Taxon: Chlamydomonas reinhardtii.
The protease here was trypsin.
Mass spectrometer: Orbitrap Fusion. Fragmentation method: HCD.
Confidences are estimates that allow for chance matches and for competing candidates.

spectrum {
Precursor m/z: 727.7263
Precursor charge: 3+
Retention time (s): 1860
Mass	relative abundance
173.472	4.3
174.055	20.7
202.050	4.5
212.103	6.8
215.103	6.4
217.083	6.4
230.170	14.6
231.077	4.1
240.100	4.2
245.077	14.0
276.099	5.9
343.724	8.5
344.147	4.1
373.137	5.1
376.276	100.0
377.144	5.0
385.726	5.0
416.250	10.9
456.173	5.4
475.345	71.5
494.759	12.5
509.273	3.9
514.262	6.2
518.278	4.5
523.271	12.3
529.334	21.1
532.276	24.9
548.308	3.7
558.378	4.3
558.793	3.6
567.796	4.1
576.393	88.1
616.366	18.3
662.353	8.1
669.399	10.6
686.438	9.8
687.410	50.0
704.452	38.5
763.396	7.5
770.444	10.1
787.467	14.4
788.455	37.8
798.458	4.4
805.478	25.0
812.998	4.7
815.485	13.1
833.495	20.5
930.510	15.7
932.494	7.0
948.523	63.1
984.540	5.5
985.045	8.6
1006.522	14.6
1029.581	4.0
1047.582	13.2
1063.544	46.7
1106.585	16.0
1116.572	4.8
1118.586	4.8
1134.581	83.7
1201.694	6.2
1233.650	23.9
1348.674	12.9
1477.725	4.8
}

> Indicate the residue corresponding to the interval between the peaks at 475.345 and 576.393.
A residue mass of 101.048, that of threonine (T), matches the observed gap of 101.048.

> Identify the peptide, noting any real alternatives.
[TMT6plex]-WLSATW[Dioxidation]GAVDEQTVK[TMT6plex], probability 0.90

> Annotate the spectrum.
y1+ 376.276
y2+ 475.345
y3+ 576.393
y4+ 704.452
y5+ 833.495
y6+ 948.523
y7+ 1047.582
b1+ 416.250
b2+ 529.334
b3+ 616.366
b4+ 687.410
b5+ 788.455
b6+ 1006.522
b7+ 1063.544
b8+ 1134.581
b9+ 1233.650
b10+ 1348.674
b11+ 1477.725
y3-H2O+ 558.378
y4-H2O+ 686.438
y4-H2O++ 343.724
y5-H2O+ 815.485
y6-H2O+ 930.510
y7-H2O+ 1029.581
b4-H2O+ 669.399
b5-H2O+ 770.444
b8-H2O+ 1116.572
a8+ 1106.585
int. VD 215.103
int. DE-CO 217.083
int. DE 245.077
int. W[Dioxidation]G 276.099
int. VDE 344.147
int. DEQ 373.137
int. TW[Dioxidation]G 377.144
intact tag 230.170

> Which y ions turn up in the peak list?
y1, y2, y3, y4, y5, y6 and y7.